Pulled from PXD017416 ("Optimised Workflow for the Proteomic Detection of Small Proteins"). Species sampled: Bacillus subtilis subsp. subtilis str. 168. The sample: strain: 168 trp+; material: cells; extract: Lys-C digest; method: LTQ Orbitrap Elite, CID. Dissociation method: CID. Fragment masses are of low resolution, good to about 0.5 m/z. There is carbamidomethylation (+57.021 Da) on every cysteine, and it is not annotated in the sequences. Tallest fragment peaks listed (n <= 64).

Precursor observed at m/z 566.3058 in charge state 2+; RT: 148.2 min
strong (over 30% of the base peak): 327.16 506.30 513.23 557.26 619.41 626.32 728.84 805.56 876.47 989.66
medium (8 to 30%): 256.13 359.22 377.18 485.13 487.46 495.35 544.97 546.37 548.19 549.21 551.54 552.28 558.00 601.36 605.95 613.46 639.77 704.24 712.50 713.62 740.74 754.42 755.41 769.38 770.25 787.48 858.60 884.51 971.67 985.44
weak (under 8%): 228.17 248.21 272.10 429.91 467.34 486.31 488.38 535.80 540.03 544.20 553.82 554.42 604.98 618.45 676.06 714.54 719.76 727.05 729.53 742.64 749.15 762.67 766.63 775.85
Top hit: [+43.0058]-VIAWLEETK
Match confidence: probable
Close rivals: none found
Chemical formula: C52H82N12O16
Bonds covered: 8 of 8
From protein: Leucine--tRNA ligase (leuS, P36430)
Location: 394-402
Taxon: Bacillus subtilis
Observed mass: 1130.597 Da
Stretches of unproven order: none
Peak labels: a2 at 228.17; y2 at 248.21; b2 at 256.13; b3 at 327.16; y3-H2O at 359.22; y3 at 377.18; y8++ or b4-H2O at 495.35; y4 at 506.30; b4 at 513.23; precursor-H2O++ at 557.26; y5-H2O at 601.36; y5 at 619.41; b5 at 626.32; b6 at 755.41; y6 at 805.56; y7 at 876.47; b7 at 884.51; b8 at 985.44; y8 at 989.66